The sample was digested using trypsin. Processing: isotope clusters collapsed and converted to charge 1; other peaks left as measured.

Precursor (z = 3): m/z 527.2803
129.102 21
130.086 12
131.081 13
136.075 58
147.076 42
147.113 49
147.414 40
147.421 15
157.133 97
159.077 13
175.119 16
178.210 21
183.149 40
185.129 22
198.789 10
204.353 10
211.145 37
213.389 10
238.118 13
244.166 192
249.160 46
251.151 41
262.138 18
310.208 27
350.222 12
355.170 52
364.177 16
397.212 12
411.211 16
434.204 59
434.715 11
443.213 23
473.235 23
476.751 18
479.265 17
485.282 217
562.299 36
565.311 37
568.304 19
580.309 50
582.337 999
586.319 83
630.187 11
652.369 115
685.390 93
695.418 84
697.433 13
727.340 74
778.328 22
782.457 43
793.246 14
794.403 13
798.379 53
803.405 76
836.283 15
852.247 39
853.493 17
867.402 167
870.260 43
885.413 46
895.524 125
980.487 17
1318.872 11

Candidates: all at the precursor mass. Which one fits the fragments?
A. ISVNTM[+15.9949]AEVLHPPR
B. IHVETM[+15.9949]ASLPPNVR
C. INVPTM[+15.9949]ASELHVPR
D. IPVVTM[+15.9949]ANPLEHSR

Select B (IHVETM[+15.9949]ASLPPNVR).

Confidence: 0.99
Fragment matches: 131.081: int(AS-CO), 159.077: int(AS), 175.119: y1, 183.149: int(LP-CO), 211.145: int(LP), 251.151: b2, 350.222: b3, 355.170: b6-H2O^2, 364.177: b6^2, 434.204: b8-H2O^2, 443.213: b8^2, 479.265: b4, 485.282: y4, 562.299: b5-H2O, 565.311: y5-NH3, 580.309: b5, 582.337: y5, 695.418: y6, 727.340: b6, 782.457: y7, 798.379: b7, 853.493: y8, 867.402: b8-H2O, 885.413: b8, 980.487: b9-H2O